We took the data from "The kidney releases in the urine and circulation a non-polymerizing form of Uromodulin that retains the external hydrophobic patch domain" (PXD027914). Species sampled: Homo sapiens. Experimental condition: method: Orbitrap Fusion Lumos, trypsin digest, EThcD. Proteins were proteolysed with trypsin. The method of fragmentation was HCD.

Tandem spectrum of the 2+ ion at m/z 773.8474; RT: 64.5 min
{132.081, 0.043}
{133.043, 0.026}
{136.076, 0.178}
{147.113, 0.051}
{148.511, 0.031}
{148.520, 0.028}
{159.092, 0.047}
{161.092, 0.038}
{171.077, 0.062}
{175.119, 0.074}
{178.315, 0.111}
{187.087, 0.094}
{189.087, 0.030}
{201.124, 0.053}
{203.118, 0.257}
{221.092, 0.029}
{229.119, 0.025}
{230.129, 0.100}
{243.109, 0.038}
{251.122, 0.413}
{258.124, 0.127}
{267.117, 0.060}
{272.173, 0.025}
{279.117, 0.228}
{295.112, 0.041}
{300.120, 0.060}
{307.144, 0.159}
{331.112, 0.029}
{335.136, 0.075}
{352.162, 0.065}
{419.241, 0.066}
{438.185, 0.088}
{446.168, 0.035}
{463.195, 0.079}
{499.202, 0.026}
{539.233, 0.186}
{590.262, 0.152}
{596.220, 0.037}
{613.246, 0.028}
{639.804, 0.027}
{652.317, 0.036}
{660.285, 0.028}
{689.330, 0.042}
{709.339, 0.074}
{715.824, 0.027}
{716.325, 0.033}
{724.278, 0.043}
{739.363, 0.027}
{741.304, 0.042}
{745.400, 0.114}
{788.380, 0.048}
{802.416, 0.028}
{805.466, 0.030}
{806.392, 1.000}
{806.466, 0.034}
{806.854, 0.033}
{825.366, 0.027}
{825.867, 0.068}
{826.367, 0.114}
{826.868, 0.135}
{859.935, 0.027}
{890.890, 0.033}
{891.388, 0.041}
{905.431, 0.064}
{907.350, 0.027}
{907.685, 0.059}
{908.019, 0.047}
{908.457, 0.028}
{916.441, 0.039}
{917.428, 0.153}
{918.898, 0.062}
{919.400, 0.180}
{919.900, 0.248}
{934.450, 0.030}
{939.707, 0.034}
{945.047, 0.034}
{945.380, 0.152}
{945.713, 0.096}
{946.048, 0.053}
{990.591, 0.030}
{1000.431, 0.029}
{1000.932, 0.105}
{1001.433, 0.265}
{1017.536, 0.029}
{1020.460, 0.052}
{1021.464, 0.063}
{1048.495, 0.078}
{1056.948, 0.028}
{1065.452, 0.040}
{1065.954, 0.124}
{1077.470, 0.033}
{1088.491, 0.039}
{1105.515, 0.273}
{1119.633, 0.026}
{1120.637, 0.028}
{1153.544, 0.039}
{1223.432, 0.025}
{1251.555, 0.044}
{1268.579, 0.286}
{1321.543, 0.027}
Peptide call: FMYGNQPGLTMC[Carbamidomethyl]K, probability 99%
Modifications: carbamidomethylation on C12; Formula: C67H103N17O19S3; Calculated mass: 1545.6778 Da; Error: +1.6 ppm; Intensity explained: 47%; Bonds covered: 11 of 12; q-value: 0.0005; Order not fixed by the main ion series: F1-M2
Marked peaks: Imm-C(cam) at 133.04 | Imm-Y at 136.08 | y1 at 147.11 | internal-YG at 221.09 | internal-NQ at 243.11 | a2 at 251.12 | internal-MY-CO at 267.12 | b2 at 279.12 | internal-MY at 295.11 | y2 at 307.14 | internal-YGN at 335.14 | y3 at 438.19 | internal-YGNQ at 463.20 | b4 at 499.20 | y4 at 539.23 | b5-NH3 at 596.22 | b5 at 613.25 | y5 at 652.32 | internal-PGLTMC[Carbamidomethyl] at 660.29 | y6 at 709.34 | b6-NH3 at 724.28 | b6 at 741.30 | y7-H2O at 788.38 | y7 at 806.39 | y8-H2O at 916.44 | y8-NH3 at 917.43 | y8 at 934.45 | y9 at 1048.50 | y10-NH3 at 1088.49 | y10 at 1105.52 | y11-NH3 at 1251.56 | y11 at 1268.58